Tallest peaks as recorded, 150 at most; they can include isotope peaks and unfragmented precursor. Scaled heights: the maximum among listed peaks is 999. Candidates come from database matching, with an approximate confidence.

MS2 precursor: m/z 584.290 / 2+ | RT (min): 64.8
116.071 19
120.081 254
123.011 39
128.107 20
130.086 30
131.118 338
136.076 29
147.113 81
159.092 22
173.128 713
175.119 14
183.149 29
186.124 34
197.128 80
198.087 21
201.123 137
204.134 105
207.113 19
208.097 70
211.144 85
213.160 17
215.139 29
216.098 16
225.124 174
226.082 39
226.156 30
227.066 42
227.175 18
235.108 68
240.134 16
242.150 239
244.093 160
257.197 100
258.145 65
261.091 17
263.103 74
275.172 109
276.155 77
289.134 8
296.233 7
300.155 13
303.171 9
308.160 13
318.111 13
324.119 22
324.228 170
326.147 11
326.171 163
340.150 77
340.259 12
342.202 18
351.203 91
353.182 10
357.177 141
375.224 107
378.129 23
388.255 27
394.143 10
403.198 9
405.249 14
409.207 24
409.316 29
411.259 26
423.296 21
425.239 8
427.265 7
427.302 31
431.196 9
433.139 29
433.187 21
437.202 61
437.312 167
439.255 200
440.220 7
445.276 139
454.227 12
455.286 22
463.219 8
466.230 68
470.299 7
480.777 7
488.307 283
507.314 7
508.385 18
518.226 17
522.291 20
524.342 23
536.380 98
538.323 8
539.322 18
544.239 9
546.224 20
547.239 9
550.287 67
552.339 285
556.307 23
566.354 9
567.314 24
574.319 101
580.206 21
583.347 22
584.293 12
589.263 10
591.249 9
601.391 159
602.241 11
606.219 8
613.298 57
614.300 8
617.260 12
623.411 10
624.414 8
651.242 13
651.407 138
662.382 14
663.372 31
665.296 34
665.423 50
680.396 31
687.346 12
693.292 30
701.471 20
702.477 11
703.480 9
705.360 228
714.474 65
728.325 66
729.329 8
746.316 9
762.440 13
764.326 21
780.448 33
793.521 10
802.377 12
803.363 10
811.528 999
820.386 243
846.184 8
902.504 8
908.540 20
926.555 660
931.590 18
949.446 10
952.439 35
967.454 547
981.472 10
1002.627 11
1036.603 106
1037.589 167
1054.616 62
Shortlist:
1. SIFDMEGLAGK, probability 0.99
PTMs: none
Calculated mass: 1166.5642 Da
Share of listed intensity explained: 31%
Cleavages seen: 9 of 10
Measured neutral mass: 1166.565 Da
Specificity: one end was not made by the enzyme
Order taken from the database: S1-I2
Fragment matches: 147.113 [y1 +K], 204.134 [y2 +G], 275.172 [y3 +A], 388.255 [y4 +L], 445.276 [y5 +G], 574.319 [y6 +E], 705.360 [y7 +M], 353.182 [y7(2+)], 820.386 [y8 +D], 967.454 [y9 +F], 201.123 [b2 +SI], 463.219 [b4 +FD], 130.086 [y1-NH3], 186.124 [y2-H2O], 258.145 [y3-NH3], 556.307 [y6-H2O], 687.346 [y7-H2O], 802.377 [y8-H2O], 803.363 [y8-NH3], 949.446 [y9-H2O], 173.128 [a2], 584.293 [precursor(2+)], 242.150 [internal-GLA], 300.155 [internal-EGL], 318.111 [internal-MEG], 394.143 [internal-FDM], 431.196 [internal-MEGL], 433.139 [internal-DMEG], 120.081 [F immonium]

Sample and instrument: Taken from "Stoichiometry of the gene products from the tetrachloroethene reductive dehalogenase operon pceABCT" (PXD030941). Digest: trypsin. Data were collected on Orbitrap Exploris 480.